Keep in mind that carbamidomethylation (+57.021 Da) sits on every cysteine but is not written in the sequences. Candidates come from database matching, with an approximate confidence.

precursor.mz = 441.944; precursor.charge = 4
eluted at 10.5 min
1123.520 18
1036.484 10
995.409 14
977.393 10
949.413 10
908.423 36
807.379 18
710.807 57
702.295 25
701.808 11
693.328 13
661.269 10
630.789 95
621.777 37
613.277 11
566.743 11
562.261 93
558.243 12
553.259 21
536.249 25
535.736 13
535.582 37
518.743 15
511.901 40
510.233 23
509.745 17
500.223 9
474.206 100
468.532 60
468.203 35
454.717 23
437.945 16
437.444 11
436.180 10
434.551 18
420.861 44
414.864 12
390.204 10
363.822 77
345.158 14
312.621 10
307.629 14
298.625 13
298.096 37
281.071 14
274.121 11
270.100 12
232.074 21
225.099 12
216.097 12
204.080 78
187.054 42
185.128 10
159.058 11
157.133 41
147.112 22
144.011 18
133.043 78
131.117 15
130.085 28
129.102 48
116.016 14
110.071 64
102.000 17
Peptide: CALCHSQTNTRCEK (very strong)
Modifications: only the fixed ones | Chemical formula: C67H113N25O25S3 | Monoisotopic mass: 1763.7502 Da | Measured neutral mass: 1763.747 Da | Residues the ladder does not order: T10-R11, C12-E13
Annotation: imm(H) (110.071); y1-18 (129.102); y1-17 (130.085); a1 (133.043); y1 (147.112); internal-AL-28 (157.133); internal-AL (185.128); a2 (204.080); internal-SQ (216.097); internal-HS (225.099); b2 (232.074); internal-CH-28 (270.100); internal-LC (274.121); internal-CH (298.096); b5-18^2+ (312.621); b3 (345.158); y10^3+ (420.861); y3 (436.180); precursor-18^4+ (437.444); y7^2+ (454.717); y11^3+ (474.206); y8-18^2+ (509.745); y8-17^2+ (510.233); y12^3+ (511.901); y8^2+ (518.743); y13^3+ (535.582); y9-18^2+ (553.259); y9^2+ (562.261); y10-18^2+ (621.777); y10^2+ (630.789); y5 (693.328); y11-18^2+ (701.808); y11-17^2+ (702.295); y11^2+ (710.807); y6 (807.379); y7 (908.423); y8 (1036.484); y9 (1123.520)

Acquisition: Sample details: run type: standard. Fragmentation | HCD. No biological sample was used; the peptides were synthesised.